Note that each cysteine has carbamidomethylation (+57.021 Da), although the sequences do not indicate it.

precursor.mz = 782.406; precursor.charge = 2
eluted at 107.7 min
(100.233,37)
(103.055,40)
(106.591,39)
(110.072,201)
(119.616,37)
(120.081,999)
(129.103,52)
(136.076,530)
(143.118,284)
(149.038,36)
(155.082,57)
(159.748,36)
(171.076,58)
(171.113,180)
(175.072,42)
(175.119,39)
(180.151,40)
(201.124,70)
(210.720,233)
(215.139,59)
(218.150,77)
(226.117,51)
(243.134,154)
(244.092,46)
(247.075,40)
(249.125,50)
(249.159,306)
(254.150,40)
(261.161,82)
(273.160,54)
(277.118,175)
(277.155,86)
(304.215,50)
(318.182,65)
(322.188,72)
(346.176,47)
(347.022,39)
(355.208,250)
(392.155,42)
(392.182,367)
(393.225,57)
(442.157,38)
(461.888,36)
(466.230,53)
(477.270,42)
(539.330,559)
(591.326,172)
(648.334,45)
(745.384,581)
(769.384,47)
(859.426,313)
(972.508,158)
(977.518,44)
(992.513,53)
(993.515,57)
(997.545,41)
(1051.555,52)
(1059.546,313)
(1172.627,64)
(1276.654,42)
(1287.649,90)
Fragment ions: 136.076 is immonium Y, 175.119 is y1, 249.159 is a2, 277.155 is b2, 392.182 is b3, 648.334 is y6, 745.384 is y7, 859.426 is y8, 972.508 is y9, 1059.546 is y10, 1172.627 is y11, 1287.649 is y12
Candidates, best first:
* YLDLSLNPSGEVTR | 0.99
Mods: none | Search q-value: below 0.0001 | Protein match: CD166 antigen (ALCAM, Q13740) | Position in protein: 331-344 | Protein's organism: Homo sapiens | Order taken from the database: Y1-L2, S9-T13

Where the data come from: Sample: Homo sapiens. Experimental condition: material: brain microvessels; extract: tryptic peptides (FASP). Proteins were cut into peptides with trypsin. Which instrument and fragmentation? Q Exactive HF and HCD.